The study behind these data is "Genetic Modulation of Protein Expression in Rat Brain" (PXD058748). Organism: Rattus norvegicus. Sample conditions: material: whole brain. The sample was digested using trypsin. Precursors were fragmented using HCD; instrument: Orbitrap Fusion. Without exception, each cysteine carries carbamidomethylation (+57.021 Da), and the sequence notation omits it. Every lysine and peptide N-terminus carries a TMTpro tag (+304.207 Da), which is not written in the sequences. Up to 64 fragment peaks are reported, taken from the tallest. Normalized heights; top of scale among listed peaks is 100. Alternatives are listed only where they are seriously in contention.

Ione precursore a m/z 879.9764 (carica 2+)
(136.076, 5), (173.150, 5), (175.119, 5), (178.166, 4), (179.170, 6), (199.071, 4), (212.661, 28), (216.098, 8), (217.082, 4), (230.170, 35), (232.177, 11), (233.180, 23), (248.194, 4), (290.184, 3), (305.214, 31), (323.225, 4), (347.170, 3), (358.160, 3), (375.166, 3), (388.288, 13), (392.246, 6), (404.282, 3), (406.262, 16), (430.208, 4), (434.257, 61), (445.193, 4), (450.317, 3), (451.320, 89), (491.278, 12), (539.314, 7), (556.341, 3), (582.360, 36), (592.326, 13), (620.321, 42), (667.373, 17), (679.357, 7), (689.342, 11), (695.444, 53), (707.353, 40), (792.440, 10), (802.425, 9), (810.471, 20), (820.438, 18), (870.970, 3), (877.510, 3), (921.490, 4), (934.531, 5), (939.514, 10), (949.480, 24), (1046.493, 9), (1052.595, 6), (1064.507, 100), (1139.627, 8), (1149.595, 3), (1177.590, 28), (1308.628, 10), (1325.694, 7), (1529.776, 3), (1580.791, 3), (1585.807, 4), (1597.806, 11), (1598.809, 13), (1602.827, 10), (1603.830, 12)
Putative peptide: EGESLEDLMK
Confidence: 0.99
Alternatives: none
Modifications: only the fixed ones
Molecular formula: C63[13C]14H129N13[15N]4O26S
Calculated monoisotopic mass: 1757.9366 Da
Mass error: +0.9 ppm
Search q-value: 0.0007
Observed mass: 1757.938 Da
Matched peaks: {"199.071": "ES-H2O internal", "217.082": "ES internal", "305.214": "intact tag", "358.160": "LED internal", "406.262": "a1", "434.257": "b1", "445.193": "SLED internal", "451.320": "y1", "491.278": "b2", "582.360": "y2", "592.326": "a3", "620.321": "b3", "679.357": "a4", "689.342": "b4-H2O", "695.444": "y3", "707.353": "b4", "792.440": "a5", "802.425": "b5-H2O", "810.471": "y4", "820.438": "b5", "870.970": "p-H2O 2+", "921.490": "a6", "939.514": "y5", "949.480": "b6", "1046.493": "b7-H2O", "1052.595": "y6", "1064.507": "b7", "1139.627": "y7", "1149.595": "a8", "1177.590": "b8", "1308.628": "b9", "1325.694": "y9"}